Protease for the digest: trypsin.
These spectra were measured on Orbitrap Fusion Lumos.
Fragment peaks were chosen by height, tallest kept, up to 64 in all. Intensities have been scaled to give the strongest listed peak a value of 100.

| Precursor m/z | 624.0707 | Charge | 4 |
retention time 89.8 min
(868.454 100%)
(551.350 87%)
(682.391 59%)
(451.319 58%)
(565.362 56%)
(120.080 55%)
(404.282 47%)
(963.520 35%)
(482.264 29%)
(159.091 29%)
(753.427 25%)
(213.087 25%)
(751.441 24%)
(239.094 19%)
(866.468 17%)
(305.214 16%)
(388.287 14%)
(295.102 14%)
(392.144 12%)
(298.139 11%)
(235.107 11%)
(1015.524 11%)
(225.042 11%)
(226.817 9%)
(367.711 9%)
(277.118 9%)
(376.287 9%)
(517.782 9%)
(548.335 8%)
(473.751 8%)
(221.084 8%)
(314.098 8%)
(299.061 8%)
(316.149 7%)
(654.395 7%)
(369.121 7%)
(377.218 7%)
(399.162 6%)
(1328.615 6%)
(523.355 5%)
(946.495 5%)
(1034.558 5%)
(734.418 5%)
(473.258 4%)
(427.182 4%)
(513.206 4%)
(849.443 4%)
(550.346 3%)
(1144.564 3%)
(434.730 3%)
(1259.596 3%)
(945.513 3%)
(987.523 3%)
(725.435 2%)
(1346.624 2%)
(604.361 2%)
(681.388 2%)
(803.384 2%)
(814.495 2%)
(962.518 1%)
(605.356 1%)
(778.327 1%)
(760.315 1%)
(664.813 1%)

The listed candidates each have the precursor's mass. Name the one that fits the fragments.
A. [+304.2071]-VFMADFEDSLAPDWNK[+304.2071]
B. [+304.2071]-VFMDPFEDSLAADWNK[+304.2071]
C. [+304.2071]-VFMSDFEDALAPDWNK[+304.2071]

A, sequence [+304.2071]-VFMADFEDSLAPDWNK[+304.2071].

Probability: 99%
Peak identities:
120.080,F immonium
159.091,W immonium
213.087,int. PD
277.118,int. FE
298.139,int. DSL-H2O
305.214,whole tag
316.149,int. DSL
367.711,y(3)-NH3²⁺
376.287,a(1)
392.144,int. DFE
404.282,b(1)
451.319,y(1)
473.258,y(5)-H2O²⁺
473.751,y(5)-NH3²⁺
482.264,y(5)²⁺
513.206,int. PDWN
517.782,y(6)²⁺
523.355,a(2)
548.335,y(2)-NH3
551.350,b(2)
565.362,y(2)
654.395,a(3)
682.391,b(3)
725.435,a(4)
734.418,y(3)-NH3
751.441,y(3)
753.427,b(4)
849.443,y(4)-NH3
866.468,y(4)
868.454,b(5)
945.513,y(5)-H2O
946.495,y(5)-NH3
963.520,y(5)
987.523,a(6)
1015.524,b(6)
1034.558,y(6)
1144.564,b(7)
1259.596,b(8)
1328.615,b(9)-H2O
1346.624,b(9)